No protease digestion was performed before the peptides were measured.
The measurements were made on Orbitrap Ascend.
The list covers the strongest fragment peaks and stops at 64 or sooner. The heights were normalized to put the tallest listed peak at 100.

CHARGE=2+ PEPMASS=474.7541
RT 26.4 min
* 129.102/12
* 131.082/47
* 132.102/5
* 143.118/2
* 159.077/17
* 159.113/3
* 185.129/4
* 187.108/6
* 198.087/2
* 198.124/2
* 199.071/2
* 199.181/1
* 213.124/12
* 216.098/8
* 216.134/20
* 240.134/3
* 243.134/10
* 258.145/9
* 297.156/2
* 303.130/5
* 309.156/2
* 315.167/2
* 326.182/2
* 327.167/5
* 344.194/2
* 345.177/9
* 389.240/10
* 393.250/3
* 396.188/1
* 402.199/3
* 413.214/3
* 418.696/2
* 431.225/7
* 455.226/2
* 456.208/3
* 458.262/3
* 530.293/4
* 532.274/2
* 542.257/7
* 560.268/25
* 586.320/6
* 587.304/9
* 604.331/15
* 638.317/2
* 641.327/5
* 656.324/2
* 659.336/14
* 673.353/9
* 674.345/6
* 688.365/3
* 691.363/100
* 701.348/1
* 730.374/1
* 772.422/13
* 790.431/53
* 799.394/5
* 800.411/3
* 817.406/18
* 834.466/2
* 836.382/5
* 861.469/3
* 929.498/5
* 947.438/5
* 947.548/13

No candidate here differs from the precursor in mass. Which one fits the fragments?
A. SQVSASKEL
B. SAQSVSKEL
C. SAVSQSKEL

SAVSQSKEL, listed as C. Per candidate, the matched b and y ions number 9 for A, 8 for B and 12 for C.

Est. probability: 99%
Fragment assignments:
131.082: a2
132.102: y1
159.077: b2
159.113: internal VS-28
187.108: internal VS
198.087: internal SQ-18
198.124: internal SK-18
216.098: internal SQ
216.134: internal SK
240.134: b3-18
243.134: y2-18
258.145: b3
297.156: internal VSQ-18
303.130: internal SQS
315.167: internal VSQ
326.182: internal QSK-18
327.167: b4-18
344.194: internal QSK
345.177: b4
389.240: y3
402.199: internal VSQS
431.225: internal SQSK
455.226: b5-18
456.208: b5-17
458.262: y4-18
532.274: a6
542.257: b6-18
560.268: b6
586.320: y5-18
587.304: y5-17
604.331: y5
673.353: y6-18
688.365: b7
691.363: y6
772.422: y7-18
790.431: y7
799.394: b8-18
817.406: b8
861.469: y8